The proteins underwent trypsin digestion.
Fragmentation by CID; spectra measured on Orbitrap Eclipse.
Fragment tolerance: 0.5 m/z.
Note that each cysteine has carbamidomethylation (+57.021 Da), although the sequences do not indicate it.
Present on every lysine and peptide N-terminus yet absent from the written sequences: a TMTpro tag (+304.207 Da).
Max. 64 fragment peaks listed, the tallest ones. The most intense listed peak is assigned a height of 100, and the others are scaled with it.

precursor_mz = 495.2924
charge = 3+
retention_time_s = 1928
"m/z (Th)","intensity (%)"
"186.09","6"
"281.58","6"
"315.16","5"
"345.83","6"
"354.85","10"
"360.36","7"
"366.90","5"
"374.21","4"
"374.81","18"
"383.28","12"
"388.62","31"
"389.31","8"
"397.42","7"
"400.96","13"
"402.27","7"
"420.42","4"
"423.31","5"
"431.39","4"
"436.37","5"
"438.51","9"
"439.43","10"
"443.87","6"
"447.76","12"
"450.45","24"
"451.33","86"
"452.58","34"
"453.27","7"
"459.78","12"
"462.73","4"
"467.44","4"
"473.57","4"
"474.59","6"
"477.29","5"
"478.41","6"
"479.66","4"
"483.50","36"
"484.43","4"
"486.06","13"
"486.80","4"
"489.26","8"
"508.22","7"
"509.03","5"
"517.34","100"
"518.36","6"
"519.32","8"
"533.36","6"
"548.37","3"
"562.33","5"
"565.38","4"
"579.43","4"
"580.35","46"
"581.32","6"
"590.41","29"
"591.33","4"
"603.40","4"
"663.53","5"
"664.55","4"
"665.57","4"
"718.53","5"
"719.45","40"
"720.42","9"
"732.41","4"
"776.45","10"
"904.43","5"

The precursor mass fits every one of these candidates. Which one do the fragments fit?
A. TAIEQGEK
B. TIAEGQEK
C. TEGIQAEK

B; TIAEGQEK. b and y ions matched: 8 for A, 11 for B and 3 for C.

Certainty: 99%
Fragment ions:
* 451.33 = y1
* 580.35 = y2
* 354.85 = y3 2+
* 383.28 = y4 2+
* 447.76 = y5 2+
* 483.50 = y6 2+
* 519.32 = b2
* 590.41 = b3
* 719.45 = b4
* 776.45 = b5
* 388.62 = b5 2+
* 904.43 = b6
* 517.34 = b7 2+
* 581.32 = y2 isotope
* 591.33 = b3 isotope
* 720.42 = b4 isotope